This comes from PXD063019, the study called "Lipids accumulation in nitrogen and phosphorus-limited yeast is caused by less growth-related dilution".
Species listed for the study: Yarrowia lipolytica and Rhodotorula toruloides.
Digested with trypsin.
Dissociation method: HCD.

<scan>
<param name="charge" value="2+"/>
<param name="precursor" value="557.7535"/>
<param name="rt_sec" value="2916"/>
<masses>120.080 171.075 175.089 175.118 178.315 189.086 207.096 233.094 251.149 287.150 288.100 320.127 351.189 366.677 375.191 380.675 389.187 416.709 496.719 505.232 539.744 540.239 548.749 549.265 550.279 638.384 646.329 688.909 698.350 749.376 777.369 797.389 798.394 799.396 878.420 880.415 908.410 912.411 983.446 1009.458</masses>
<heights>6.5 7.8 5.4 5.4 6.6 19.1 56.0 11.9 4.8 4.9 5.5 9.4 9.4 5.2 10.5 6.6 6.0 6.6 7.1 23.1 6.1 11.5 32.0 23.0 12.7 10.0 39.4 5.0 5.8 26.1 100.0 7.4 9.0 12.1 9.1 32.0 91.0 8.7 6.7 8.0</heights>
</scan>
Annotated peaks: 207.096 y2 +TS, 646.329 b5, 777.369 b6 +M, 389.187 b6++, 908.410 b7 +M, 1009.458 b8 +T, 505.232 b8++, 189.086 y2-H2O, 320.127 y3-H2O, 287.150 b2-NH3, 380.675 b6-NH3++, 496.719 b8-NH3++, 749.376 a6, 880.415 a7, 548.749 precursor-H2O++, 233.094 int(MT), 120.080 F immonium
Sequence: FRDLNMMTS (good)
PTMs: none | Chemical formula: C46H75N13O15S2 | Monoisotopic mass: 1113.4947 Da | Explained intensity: 71% | Bonds covered: 4 of 8 | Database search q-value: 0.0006 | Peptide ends: one end was not made by the enzyme | Residues whose order the peaks leave open: F1-N5